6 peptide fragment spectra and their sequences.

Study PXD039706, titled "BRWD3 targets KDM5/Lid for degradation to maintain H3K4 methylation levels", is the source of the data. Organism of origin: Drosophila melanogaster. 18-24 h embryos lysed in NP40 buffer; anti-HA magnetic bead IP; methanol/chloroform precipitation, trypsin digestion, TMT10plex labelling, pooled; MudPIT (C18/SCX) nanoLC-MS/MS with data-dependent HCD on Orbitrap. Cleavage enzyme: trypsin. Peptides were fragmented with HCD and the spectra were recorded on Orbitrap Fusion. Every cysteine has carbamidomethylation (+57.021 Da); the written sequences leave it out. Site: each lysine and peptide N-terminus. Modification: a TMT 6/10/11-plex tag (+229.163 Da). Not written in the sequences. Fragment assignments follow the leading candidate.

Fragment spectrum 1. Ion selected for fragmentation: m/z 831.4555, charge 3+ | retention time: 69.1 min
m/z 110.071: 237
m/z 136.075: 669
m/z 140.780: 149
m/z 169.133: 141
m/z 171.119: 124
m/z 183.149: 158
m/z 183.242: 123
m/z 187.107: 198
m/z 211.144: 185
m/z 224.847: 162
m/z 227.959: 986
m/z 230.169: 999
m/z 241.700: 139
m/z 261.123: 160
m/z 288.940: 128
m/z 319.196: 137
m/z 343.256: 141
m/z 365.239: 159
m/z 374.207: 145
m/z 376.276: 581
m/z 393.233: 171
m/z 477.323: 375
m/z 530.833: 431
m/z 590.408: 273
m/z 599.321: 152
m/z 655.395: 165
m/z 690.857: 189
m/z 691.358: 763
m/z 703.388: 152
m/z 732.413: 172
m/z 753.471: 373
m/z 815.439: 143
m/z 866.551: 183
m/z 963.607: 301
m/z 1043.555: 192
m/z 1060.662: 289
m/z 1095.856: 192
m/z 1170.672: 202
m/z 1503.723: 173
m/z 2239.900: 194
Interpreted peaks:
imm Y 136.075
cleaved tag 230.169
b1 343.256
PLY internal 374.207
y1 376.276
y2 477.323
y7^2 530.833
y3 590.408
b4 655.395
y4 753.471
y5 866.551
y6 963.607
b8 1043.555
y7 1060.662
Ranked matches:
1. LPNTVSSDM(ox)AGNPPLYITK, probability 0.99

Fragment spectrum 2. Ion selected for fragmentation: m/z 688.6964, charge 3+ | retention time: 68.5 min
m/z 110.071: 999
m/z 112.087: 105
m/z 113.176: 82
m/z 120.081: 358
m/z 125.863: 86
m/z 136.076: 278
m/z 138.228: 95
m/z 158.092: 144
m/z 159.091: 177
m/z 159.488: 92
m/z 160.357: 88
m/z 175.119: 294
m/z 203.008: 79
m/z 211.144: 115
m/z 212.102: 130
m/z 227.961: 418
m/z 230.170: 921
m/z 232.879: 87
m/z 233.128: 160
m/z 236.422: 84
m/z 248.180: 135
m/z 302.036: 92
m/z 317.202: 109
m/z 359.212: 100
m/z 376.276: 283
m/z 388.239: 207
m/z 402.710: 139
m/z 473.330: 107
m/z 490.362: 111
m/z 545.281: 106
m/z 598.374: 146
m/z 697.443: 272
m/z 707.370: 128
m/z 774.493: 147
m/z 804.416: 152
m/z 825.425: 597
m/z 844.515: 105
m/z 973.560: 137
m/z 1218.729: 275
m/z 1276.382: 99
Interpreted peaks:
imm H 110.071
imm R-NH3 112.087
imm F 120.081
imm Y 136.076
y1-NH3 158.092
y1 175.119
PL internal 211.144
cleaved tag 230.170
b1 317.202
b2 388.239
b4 598.374
b5 697.443
y7 825.425
b6 844.515
b7 973.560
Ranked matches:
1. SAPLVFEEHPYYGGLR, probability 0.99

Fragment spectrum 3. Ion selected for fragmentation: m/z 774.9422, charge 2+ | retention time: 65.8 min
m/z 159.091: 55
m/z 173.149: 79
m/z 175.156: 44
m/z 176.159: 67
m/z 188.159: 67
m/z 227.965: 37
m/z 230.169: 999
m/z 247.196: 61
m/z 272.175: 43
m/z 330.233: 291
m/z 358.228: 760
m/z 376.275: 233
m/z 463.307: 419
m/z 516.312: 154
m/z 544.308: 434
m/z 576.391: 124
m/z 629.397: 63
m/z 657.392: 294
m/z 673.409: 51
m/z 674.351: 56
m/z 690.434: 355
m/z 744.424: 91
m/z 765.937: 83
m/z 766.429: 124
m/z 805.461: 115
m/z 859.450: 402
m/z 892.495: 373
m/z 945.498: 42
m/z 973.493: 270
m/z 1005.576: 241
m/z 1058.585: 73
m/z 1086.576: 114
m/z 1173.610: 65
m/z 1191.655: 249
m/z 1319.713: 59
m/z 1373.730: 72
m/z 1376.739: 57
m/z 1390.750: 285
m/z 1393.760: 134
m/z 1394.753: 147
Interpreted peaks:
imm W 159.091
cleaved tag 230.169
a1 330.233
b1 358.228
y1 376.275
y2 463.307
a2 516.312
b2 544.308
y3 576.391
a3 629.397
b3 657.392
y4-NH3 673.409
y4 690.434
b4 744.424
prec-H2O^2 765.937
prec-NH3^2 766.429
y5 805.461
b5 859.450
y6 892.495
a6 945.498
b6 973.493
y7 1005.576
a7 1058.585
b7 1086.576
b8 1173.610
y8 1191.655
Ranked matches:
1. QWLSDNISK, probability 0.99

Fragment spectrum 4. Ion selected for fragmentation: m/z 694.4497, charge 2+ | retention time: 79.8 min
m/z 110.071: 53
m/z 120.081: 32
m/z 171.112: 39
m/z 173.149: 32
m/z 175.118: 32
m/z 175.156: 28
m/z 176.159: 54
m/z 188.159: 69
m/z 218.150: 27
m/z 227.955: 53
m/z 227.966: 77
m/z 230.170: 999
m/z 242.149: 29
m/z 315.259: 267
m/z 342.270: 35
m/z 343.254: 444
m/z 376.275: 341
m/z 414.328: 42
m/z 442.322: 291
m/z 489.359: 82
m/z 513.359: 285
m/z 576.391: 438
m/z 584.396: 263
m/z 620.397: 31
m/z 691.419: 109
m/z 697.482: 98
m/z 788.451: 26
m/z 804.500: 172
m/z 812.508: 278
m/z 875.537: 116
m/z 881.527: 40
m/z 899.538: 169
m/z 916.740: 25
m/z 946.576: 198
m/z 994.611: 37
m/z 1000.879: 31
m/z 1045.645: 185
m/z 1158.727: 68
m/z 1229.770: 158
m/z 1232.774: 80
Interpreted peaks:
VA internal 171.112
cleaved tag 230.170
VAA internal 242.149
a1 315.259
b1 343.254
y1 376.275
a2 414.328
b2 442.322
y2 489.359
b3 513.359
y3 576.391
b4 584.396
y4 691.419
b5 697.482
y5 804.500
b6 812.508
y6 875.537
b7-H2O 881.527
b7 899.538
y7 946.576
b8-H2O 994.611
y8 1045.645
Ranked matches:
1. IVAALDSIK, probability 0.99

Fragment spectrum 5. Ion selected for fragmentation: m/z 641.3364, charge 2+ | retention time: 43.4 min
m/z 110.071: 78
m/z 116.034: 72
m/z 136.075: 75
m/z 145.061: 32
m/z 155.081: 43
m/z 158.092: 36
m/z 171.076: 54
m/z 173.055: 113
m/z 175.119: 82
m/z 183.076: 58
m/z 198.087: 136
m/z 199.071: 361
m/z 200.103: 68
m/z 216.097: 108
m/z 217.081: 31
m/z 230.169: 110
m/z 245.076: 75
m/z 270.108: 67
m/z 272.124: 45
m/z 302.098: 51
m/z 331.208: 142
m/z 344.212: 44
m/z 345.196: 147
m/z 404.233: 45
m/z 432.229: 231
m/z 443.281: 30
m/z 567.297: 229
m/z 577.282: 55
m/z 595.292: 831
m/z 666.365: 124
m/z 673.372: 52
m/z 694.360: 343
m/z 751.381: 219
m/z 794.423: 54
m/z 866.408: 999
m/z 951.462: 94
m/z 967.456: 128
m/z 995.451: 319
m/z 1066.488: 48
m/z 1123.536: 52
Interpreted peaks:
imm Y 136.075
y1-NH3 158.092
y1 175.119
cleaved tag 230.169
y3 331.208
b1 344.212
b2 443.281
b4 673.372
b6 951.462
Ranked matches:
1. NVTEYDVGR, probability 0.90

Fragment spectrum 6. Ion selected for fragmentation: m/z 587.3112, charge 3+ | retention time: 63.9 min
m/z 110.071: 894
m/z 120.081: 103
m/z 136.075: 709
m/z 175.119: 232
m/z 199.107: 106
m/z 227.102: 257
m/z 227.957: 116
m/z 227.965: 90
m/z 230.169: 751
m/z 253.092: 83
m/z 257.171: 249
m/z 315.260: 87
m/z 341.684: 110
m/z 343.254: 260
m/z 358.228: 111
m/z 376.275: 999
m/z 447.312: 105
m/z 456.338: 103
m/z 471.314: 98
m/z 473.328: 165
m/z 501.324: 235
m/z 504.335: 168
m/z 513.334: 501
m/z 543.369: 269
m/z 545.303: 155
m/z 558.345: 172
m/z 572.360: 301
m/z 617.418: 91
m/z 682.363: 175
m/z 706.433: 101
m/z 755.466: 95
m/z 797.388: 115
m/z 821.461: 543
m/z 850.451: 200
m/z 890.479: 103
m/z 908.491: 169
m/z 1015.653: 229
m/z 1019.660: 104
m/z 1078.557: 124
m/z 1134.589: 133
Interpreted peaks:
imm H 110.071
imm Y 136.075
y1 175.119
cleaved tag 230.169
y5^2 341.684
a3 473.328
b3 501.324
y4 545.303
b4 572.360
y5 682.363
y6 797.388
b6 850.451
b8 1078.557
Ranked matches:
1. GTIAYDIDHIQER, probability 0.99